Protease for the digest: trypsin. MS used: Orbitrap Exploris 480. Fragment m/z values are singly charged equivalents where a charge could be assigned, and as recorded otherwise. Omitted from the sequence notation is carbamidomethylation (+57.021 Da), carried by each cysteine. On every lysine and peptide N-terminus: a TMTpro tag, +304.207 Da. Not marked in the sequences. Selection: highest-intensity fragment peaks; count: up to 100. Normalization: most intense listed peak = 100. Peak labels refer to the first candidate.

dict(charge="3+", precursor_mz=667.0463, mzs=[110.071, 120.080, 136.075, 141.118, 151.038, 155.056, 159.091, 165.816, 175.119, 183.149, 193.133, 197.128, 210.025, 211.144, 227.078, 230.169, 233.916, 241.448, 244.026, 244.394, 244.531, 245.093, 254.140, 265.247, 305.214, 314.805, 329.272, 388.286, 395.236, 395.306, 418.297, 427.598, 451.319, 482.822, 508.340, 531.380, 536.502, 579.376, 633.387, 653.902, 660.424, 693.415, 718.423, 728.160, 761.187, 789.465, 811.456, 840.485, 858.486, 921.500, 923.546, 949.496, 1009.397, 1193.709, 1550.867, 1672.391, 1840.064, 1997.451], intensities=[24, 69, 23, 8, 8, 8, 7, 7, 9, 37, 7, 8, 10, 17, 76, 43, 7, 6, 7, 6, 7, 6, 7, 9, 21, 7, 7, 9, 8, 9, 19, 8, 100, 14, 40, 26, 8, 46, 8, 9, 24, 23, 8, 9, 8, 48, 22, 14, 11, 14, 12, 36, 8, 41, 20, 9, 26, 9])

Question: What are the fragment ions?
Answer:
  120.080 F immonium
  183.149 int. PL-CO
  211.144 int. PL
  305.214 whole tag
  418.297 b1
  451.319 y1
  508.340 y2
  531.380 b2
  579.376 y3
  660.424 b3
  693.415 y4
  789.465 b4
  840.485 y5
  921.500 a5
  949.496 b5

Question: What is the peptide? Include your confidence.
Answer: LLEECPLFNAGK
Confidence: 0.99

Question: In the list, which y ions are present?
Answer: y1, y2, y3, y4 and y5.

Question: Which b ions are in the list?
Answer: b1, b2, b3, b4 and b5.